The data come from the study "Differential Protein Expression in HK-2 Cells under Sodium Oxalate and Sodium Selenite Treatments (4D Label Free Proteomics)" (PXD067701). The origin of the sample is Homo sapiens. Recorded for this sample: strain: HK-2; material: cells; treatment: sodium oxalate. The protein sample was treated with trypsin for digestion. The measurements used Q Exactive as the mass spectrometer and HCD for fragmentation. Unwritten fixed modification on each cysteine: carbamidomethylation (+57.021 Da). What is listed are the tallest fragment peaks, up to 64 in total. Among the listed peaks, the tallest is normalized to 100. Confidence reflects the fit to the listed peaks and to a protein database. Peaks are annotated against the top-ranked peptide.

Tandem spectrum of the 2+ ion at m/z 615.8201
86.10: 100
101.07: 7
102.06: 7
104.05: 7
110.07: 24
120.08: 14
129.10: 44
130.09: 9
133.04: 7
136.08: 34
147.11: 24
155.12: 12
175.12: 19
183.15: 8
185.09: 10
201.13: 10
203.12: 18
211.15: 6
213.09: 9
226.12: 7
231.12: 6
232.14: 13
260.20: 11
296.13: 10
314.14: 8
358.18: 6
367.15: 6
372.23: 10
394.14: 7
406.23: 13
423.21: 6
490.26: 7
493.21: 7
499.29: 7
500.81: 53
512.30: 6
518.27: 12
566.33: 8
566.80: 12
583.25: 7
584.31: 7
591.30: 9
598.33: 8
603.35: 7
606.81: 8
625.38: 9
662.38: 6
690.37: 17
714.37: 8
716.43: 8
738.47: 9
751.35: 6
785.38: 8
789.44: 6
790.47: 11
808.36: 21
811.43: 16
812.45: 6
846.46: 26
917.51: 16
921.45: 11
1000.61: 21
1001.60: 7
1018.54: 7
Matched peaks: 86.10: imm. L/I, 104.05: imm. M, 175.12: y1, 185.09: a2, 213.09: b2, 232.14: y2, 296.13: b3-H2O, 314.14: b3, 591.30: y5, 606.81: precursor-H2O++, 690.37: y6, 789.44: y7, 846.46: y8, 1018.54: y10
Top hit: DPTAGVVMLDGR (99%)
Precursor error: +14.8 ppm; Cleavages seen: 8 of 11; From protein: Mitochondrial potassium channel ATP-binding subunit (ABCB8, Q9NUT2); Position in protein: 525-536; Protein's organism: Homo sapiens; Order not shown by the fragments: D1-P2, M8-D10